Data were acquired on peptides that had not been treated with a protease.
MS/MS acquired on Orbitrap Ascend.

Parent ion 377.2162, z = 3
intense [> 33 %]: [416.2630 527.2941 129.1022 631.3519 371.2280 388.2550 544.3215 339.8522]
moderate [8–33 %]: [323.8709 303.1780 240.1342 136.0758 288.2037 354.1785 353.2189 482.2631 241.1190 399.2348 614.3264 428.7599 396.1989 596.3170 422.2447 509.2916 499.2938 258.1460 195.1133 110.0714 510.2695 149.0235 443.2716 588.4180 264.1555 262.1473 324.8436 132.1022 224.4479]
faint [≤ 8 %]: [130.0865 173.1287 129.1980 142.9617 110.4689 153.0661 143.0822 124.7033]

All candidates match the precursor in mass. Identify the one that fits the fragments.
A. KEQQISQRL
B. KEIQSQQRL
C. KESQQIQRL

B. Matched b and y ion counts: 4 for A, 8 for B and 4 for C.

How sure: 99%
What each peak is: 132.1022 [y1], 240.1342 [b2-H2O], 241.1190 [b2-NH3], 258.1460 [b2], 288.2037 [y2], 353.2189 [b3-H2O], 371.2280 [b3], 399.2348 [y3-NH3], 416.2630 [y3], 482.2631 [b4-NH3], 499.2938 [b4], 527.2941 [y4-NH3], 544.3215 [y4], 614.3264 [y5-NH3], 631.3519 [y5]